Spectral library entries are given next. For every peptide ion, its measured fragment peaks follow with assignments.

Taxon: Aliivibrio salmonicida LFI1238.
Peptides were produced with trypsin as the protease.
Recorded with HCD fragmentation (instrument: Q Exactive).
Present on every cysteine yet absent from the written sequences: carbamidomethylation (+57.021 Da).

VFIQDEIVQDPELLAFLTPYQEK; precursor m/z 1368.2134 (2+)
219.149 170 a2
227.102 113 int(PE)
233.128 65 int(PY-CO)
233.165 75 int(FI-CO)
242.150 135 int(IQ)
243.134 52 int(EI)
244.093 140 int(QD)
245.077 96 int(DE)
247.144 296 b2
258.108 63 int(QE)
261.123 71 int(PY)
261.160 66 int(FI)
340.186 125 int(PEL)
343.161 54 int(VQD)
344.145 54
355.124 64 int(QDE-H2O)
356.109 53
357.176 141 int(IQD)
358.160 148 int(DEI)
360.228 97 b3
373.135 210 int(QDE)
386.203 96 y3-H2O
387.186 113 y3-NH3
389.182 172 int(PYQ)
389.218 106 int(FIQ)
404.214 95 y3
455.177 52
457.228 112 int(DEIV)
458.225 57
468.209 68
469.190 82
486.219 161 int(IQDE)
488.287 61 b4
490.230 63 int(TPYQ)
504.245 75 int(FIQD)
518.225 102 int(PYQE)
524.308 53 int(PELLA)
567.278 112 y4
585.290 102
603.315 70 b5
604.296 68
619.272 73
633.288 117
639.334 52
664.329 999 y5
671.377 55 int(PELLAF)
714.347 79 b6-H2O
732.355 200 b6
746.371 79
765.377 382 y6
845.440 150 b7
878.461 137 y7
933.509 53
944.510 60 b8
1025.530 197 y8
1096.566 165 y9
1209.651 88 y10
1548.831 353 y13
1567.737 53
1663.860 105 y14
1774.892 77 y15-NH3
1791.913 65 y15
1890.981 74 y16
1891.987 103 y16 isotope
Match probability: 0.99

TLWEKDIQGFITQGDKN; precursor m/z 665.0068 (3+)
143.118 76
147.113 94
157.134 45
159.092 231 immonium W
167.082 31
169.134 47
170.060 36
171.113 34
173.129 33
175.119 103
183.113 34
183.149 41
185.128 36
185.165 37
187.072 32
187.144 999 a2
197.128 76 b2-H2O
199.181 91
201.123 61 int(DI-CO)
215.139 244 b2
218.150 39
226.118 86
227.175 87
229.119 46 int(DI)
230.114 66 int(TQ)
233.132 35
233.165 37
240.134 68 int(EK-H2O)
242.150 40 int(IQ)
244.129 62 y2-NH3
258.145 33 int(EK)
261.156 107 y2
283.140 59
288.135 33 int(WE-CO)
301.151 35 int(GDK)
304.162 37
316.129 62 int(WE)
396.155 35
401.218 45 b3
402.162 57 int(TQGD)
429.211 32 int(LWE)
433.205 143 y4
530.258 67 b4
543.253 37 y5-H2O
544.236 74 y5-NH3
551.278 44
559.251 58 int(WEKD)
561.265 53 y5
644.339 40
644.662 45
645.278 39 y6-NH3
662.310 258 y6
672.335 47
773.383 59 b6
775.394 102 y7
800.392 41
801.415 48
817.417 41
850.443 47
886.466 32 b7
889.943 39 y15²⁺
979.484 130 y9
1071.550 38 b9
1107.551 40 y10
Match probability: 0.99

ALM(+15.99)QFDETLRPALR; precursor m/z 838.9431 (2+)
129.102 12
157.133 56 a2
158.092 11 y1-NH3
175.119 142 y1
185.128 53 b2
212.103 27
268.165 17 b3-CH4SO
276.101 19
332.163 17 b3
413.766 27 y7²⁺
439.265 23 y4-NH3
440.771 17
456.293 138 y4
469.282 11 y8-H2O²⁺
478.287 195 y8²⁺
595.367 24 y5-NH3
609.336 11 y10²⁺
664.854 11 y11-NH3²⁺
673.364 16 y11²⁺
708.451 17 y6-NH3
714.882 31
764.417 33
765.400 24
771.904 33
784.931 19
797.938 23
798.436 34
806.943 999 prec-CH4SO²⁺
809.498 23 y7-NH3
826.524 13 y7
829.936 24 prec-H2O²⁺
938.541 19 y8-NH3
955.567 23 y8
1053.568 36 y9-NH3
1069.635 35
1157.598 32 b10-CH4SO
1200.637 35 y10-NH3
1265.756 11
1328.697 12 y11-NH3
1410.772 16
1411.756 20
1412.738 10
1438.768 24 b13-CH4SO
Match probability: 0.99

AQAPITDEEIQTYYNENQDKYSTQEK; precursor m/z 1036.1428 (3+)
215.139 111 int(IT)
217.082 174 int(TD)
230.113 109 int(QT)
245.076 116 int(DE)
254.113 154 b3-NH3
258.145 205 y2-H2O
259.093 139 int(EE)
271.140 999 b3
276.155 168 y2
282.181 139 int(API)
294.181 150 int(PIT-H2O)
312.192 341 int(PIT)
346.124 152 int(TDE)
351.166 163 b4-NH3
374.119 216 int(DEE)
386.203 137 y3-H2O
387.187 141 y3-NH3
404.214 116 y3
409.208 118
427.219 520 int(PITD)
475.167 377 int(TDEE)
505.263 247 y4
556.263 206 int(PITDE)
588.251 222
592.294 494 y5
667.291 144
685.304 617 int(PITDEE)
755.356 471 y6
798.388 282
823.867 142 y13²⁺
824.367 174 y13²⁺ isotope
869.426 113
883.452 365 y7
926.445 140
940.430 149
946.097 168 y23³⁺
955.923 224 y15²⁺
998.480 281 y8
1009.482 114
1011.441 229 y16-NH3²⁺
1019.951 204 y16²⁺
1076.496 173 y17²⁺
1076.996 257 y17²⁺ isotope
1132.508 119 y18-NH3²⁺
1141.017 181 y18²⁺
1197.032 152 y19-NH3²⁺
1205.538 259 y19²⁺
1240.583 266 y10
1263.054 172 y20²⁺
1304.571 109 y21-H2O²⁺
1313.575 699 y21²⁺
1369.623 185 y11
1370.621 322
1410.139 219 y23-NH3²⁺
1418.645 549 y23²⁺
1454.162 196 y24²⁺
1466.645 126 y12-NH3
1483.666 426 y12
1629.707 158 y13-NH3
1646.728 475 y13
1809.793 304 y14
1910.839 314 y15
2021.881 143 y16-NH3
2038.900 174 y16
Match probability: 0.99